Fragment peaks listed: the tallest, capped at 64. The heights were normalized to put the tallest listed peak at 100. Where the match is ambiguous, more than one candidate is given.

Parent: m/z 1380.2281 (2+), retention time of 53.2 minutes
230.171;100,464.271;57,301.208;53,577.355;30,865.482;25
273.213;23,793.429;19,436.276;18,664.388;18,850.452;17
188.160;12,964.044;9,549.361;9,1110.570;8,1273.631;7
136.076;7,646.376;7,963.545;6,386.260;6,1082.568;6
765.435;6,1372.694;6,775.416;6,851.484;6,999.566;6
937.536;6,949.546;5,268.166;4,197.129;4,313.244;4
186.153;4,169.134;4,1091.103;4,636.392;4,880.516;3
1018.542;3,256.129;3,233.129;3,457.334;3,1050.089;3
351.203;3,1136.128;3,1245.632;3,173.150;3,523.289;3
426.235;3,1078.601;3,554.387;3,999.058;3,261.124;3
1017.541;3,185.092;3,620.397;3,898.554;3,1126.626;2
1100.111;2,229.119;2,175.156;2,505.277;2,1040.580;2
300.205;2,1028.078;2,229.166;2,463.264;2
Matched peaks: b1 (301.21) | b2 (464.27) | b3 (577.36) | b4 (664.39) | b5 (793.43) | b6 (850.45) | b8 (1110.57) | b9 (1273.63) | b10 (1372.69) | b11^2 (865.48) | b13^2 (963.55) | b14^2 (999.06) | b16^2 (1100.11) | b4-H2O (646.38) | b5-H2O (775.42) | b15-H2O^2 (1040.58) | b16-H2O^2 (1091.10) | b17-H2O^2 (1126.63) | a1 (273.21) | a2 (436.28) | a3 (549.36) | a4 (636.39) | a5 (765.44) | a8 (1082.57) | a9 (1245.63) | int PV-CO (169.13) | int PV (197.13) | int VE (229.12) | int PY-CO (233.13) | int PY (261.12) | int PVA (268.17) | int VK[TMT6plex] (457.33) | int VK[TMT6plex]P (554.39) | int YVK[TMT6plex] (620.40) | int PYYVK[TMT6plex] (880.52) | Y immonium (136.08) | whole tag (230.17) | b13^2+i (964.04) | b14^2+i (999.57)
Hits:
  [TMT6plex]-AYLSEGPYYVK[TMT6plex]PVATTAVEGAD (confidence 0.99)
Mods: a TMT 6/10/11-plex tag on the N-terminus and a TMT 6/10/11-plex tag on K11
Formula: C121[13C]8H197N25[15N]2O39
Theoretical neutral mass: 2758.4471 Da
Mass error: -2.0 ppm
Matched intensity: 85%
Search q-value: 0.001
Protein match: 26S proteasome non-ATPase regulatory subunit 5 (Psmd5, Q8BJY1)
Residues: 483-504
Organism: Mus musculus
Observed mass: 2758.442 Da

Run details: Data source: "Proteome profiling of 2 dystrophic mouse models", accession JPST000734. The origin of the sample is Mus musculus. The enzyme used for digestion was trypsin. Instrument: Q Exactive; fragmentation: HCD.